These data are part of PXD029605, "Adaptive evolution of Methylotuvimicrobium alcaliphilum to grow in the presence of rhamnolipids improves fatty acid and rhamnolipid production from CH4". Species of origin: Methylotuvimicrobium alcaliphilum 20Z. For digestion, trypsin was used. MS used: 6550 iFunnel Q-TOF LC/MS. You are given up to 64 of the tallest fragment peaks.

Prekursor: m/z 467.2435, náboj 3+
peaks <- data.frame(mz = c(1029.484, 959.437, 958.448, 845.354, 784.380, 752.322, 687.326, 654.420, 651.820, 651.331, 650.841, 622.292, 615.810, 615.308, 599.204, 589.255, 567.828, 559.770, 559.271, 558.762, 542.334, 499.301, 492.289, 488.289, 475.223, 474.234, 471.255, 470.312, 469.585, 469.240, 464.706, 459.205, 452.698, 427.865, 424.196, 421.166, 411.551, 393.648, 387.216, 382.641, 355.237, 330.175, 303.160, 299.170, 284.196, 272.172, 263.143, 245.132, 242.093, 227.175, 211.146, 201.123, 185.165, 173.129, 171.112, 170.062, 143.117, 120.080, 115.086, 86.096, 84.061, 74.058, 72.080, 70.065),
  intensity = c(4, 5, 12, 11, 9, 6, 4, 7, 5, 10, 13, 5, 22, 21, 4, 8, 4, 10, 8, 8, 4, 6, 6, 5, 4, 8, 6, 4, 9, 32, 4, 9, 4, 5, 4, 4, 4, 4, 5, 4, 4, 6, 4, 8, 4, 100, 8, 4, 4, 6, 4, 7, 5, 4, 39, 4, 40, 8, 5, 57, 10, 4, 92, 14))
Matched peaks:
70.07 imm(P)
72.08 imm(V)
86.10 imm(L/I)
143.12 a2
171.11 b2
245.13 ML internal
272.17 y2
284.20 b3
299.17 LGQ internal
558.76 y9 2+
615.31 y10 2+
615.81 y10 2+ iso1
687.33 y5
Top hit: VALGQMLYHDPR - probable
Theoretical neutral mass: 1398.7078 Da
Precursor mass error: +0.6 ppm
Matched intensity: 55%
Neutral mass: 1398.709 Da
Residues the ladder does not order: V1-A2, G4-L7, Y8-D10, P11-R12